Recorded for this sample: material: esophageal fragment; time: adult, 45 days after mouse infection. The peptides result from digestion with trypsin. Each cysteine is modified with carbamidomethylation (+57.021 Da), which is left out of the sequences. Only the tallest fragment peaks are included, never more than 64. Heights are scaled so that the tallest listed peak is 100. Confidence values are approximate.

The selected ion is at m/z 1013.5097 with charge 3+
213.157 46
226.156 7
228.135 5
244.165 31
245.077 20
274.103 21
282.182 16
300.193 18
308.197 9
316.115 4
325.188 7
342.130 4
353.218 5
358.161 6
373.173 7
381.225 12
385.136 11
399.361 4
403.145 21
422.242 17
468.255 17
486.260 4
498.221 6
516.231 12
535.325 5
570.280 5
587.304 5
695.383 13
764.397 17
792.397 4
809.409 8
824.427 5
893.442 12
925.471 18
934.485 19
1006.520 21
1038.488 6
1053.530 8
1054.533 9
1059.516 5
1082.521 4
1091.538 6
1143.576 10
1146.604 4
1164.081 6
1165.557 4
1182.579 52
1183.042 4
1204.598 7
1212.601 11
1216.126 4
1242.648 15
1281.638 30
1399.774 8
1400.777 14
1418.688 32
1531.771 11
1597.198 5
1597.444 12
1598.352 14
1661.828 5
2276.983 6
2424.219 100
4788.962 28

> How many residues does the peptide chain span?
It contains 27 residues.

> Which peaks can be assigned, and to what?
244.17 -> y2, 381.23 -> y3, 468.26 -> y4, 695.38 -> y6, 824.43 -> y7, 925.47 -> y8, 1053.53 -> y9, 1182.58 -> y10, 1281.64 -> y11, 1418.69 -> y12, 1531.77 -> y13, 1164.08 -> y20^2, 2424.22 -> y21, 1212.60 -> y21^2, 213.16 -> b2, 300.19 -> b3, 486.26 -> b5, 809.41 -> b8, 226.16 -> y2-H2O, 1165.56 -> y10-NH3, 282.18 -> b3-H2O, 353.22 -> b4-H2O, 228.14 -> internal IN, 245.08 -> internal DE, 274.10 -> internal SAD, 308.20 -> internal PPI, 316.12 -> internal ADE, 325.19 -> internal PIN, 342.13 -> internal DEP, 358.16 -> internal DEI, 373.17 -> internal VSAD, 403.15 -> internal SADE, 422.24 -> internal PPIN, 535.33 -> internal PPINL, 1054.53 -> y9+i

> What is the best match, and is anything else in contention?
IVSADEPPINLNDEIHVEQTENISHPK
Confidence: 99%

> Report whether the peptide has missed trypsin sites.
Zero.

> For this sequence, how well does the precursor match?
The calculated m/z is 1013.5070, so the error is +2.6 ppm.

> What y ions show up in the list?
y2, y3, y4, y6, y7, y8, y9, y10, y11, y12, y13, y20 and y21.

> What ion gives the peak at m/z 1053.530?
m/z 1053.530, ion y9, the last 9 residues (QTENISHPK), charge 1+.